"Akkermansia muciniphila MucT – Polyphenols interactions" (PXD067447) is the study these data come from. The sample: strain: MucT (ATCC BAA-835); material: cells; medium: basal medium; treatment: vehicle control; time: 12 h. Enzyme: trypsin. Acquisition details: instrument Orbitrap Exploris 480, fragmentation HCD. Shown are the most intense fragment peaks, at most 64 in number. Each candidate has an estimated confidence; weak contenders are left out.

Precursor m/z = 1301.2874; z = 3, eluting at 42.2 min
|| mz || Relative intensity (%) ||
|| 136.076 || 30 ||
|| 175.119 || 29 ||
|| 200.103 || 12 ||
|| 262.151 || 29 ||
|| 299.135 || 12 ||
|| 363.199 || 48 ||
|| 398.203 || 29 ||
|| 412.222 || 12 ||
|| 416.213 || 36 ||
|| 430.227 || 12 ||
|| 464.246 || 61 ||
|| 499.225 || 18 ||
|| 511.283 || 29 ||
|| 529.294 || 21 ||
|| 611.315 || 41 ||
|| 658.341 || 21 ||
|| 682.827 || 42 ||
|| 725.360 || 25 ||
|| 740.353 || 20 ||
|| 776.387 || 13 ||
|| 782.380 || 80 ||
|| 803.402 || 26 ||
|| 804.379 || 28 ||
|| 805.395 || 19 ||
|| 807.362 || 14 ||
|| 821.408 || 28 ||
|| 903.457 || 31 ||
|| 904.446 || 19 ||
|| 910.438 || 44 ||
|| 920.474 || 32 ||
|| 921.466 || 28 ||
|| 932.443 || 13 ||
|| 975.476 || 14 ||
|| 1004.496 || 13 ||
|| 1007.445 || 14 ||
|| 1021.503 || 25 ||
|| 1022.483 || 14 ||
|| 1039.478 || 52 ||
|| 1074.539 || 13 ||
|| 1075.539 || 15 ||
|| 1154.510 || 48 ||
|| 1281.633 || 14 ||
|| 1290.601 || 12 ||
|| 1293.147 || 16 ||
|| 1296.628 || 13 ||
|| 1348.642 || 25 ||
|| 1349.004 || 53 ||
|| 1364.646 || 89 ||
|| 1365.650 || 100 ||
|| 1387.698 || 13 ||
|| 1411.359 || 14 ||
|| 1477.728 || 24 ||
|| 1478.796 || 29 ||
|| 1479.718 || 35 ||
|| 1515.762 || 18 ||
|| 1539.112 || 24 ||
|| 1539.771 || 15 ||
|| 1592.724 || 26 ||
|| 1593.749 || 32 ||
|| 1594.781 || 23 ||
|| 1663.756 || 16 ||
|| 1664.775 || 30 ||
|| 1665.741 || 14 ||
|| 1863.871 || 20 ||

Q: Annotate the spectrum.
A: {"imm Y": 136.076, "y1": 175.119, "internal AQ": 200.103, "y2": 262.151, "y3": 363.199, "b4-H2O": 398.203, "b4": 416.213, "internal TNTI": 430.227, "y4": 464.246, "b5-H2O": 511.283, "b5": 529.294, "y5": 611.315, "b6": 658.341, "y12^2+": 682.827, "y6": 725.360, "y7": 782.380, "b7-H2O": 803.402, "b7-NH3": 804.379, "b7": 821.408, "y8": 910.438, "b8": 920.474, "b9-NH3": 1004.496, "y9": 1039.478, "b10-H2O": 1074.539, "b10-NH3": 1075.539, "y10": 1154.510, "y12": 1364.646, "y12 isotope": 1365.650, "y14": 1592.724, "y15": 1663.756}

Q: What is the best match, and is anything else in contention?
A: VTNTIEYVTADQEEGYLIAQANNPLDEQGNFTTSR
Conf.: 99%

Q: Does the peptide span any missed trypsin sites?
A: No, none.

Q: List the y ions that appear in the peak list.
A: y1, y2, y3, y4, y5, y6, y7, y8, y9, y10, y12, y14 and y15.

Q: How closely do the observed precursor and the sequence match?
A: We calculate m/z 1301.2836, so the error is +2.9 ppm.

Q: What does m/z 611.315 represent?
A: mz=611.315; ion=y5; description=the last 5 residues (FTTSR), charge 1+